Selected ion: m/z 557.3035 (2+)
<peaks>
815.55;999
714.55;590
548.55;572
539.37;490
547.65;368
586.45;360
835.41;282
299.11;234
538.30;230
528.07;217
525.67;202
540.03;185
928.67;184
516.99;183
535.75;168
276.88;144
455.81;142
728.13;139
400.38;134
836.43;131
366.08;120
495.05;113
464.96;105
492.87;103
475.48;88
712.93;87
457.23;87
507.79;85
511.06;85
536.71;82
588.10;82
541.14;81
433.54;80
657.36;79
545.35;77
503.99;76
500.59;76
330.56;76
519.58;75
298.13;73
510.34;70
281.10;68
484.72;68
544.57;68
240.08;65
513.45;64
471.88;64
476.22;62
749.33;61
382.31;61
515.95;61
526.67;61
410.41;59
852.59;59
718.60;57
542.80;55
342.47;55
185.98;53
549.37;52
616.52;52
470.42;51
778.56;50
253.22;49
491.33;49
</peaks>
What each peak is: 586.45 (y6); 657.36 (y7 +A); 714.55 (y8 +G); 815.55 (y9 +T); 928.67 (y10 +L); 464.96 (y10^2); 299.11 (b3 +NAL); 400.38 (b4 +T); 457.23 (b5 +G); 852.59 (b10); 382.31 (b4-H2O); 510.34 (b6-H2O); 778.56 (b9-NH3); 835.41 (b10-NH3); 548.55 (prec-H2O^2); 836.43 (b10-NH3 isotope)
Sequences that fit:
1. NALTGAPLGGSR | 0.99
Modifications: none; Elemental formula: C46H80N16O16; Precursor mass error: -1.2 ppm; Backbone bonds with an ion: 6 of 11; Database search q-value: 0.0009; Observed mass: 1112.592 Da; Stretches of unproven order: N1-A2, P7-G10, S11-R12

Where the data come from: Sample conditions: organism: Thraustochytrium sp; strain: ATCC 26185; material: cells; treatment: NaCl 0 g/L. The proteins underwent trypsin digestion. Ions fragmented via CID. Low-resolution MS/MS; allow 0.5 m/z on fragment masses.